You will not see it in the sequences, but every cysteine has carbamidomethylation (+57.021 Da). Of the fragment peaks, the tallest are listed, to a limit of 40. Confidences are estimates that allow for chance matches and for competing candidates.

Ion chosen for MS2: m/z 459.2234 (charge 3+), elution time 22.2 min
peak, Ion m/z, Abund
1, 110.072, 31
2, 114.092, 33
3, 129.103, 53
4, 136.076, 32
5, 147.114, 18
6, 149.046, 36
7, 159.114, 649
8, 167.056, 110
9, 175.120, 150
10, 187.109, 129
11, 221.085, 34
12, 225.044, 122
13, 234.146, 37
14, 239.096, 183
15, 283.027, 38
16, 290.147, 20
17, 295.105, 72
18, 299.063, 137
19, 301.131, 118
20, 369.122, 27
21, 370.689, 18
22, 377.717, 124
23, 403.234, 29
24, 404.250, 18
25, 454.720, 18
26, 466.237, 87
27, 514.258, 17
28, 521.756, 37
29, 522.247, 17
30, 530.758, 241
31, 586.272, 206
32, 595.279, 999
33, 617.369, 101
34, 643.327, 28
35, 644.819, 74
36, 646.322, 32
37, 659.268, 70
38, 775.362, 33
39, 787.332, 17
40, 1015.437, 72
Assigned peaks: 175.12 y_1+; 290.15 y_2+; 403.23 y_3+; 646.32 y_5+; 775.36 y_6+; 466.24 y_7++; 530.76 y_8++; 595.28 y_9++; 644.82 y_10++; 187.11 b_2+; 521.76 y_8-H2O++; 522.25 y_8-NH3++; 586.27 y_9-H2O++; 159.11 a_2+
Best hit: SVEEREDQIDR
Estimated confidence: secure
Elemental formula: C54H90N18O24; Theoretical neutral mass: 1374.6375 Da; Precursor error: +7.9 ppm; Bond coverage: 9 of 10; Protein: Mitofusin-1 (MFN1, Q8IWA4); Organism: Homo sapiens; Neutral mass: 1374.648 Da; Stretches of unproven order: D7-Q8

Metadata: This sample is of Homo sapiens origin. Fragmentation technique: HCD.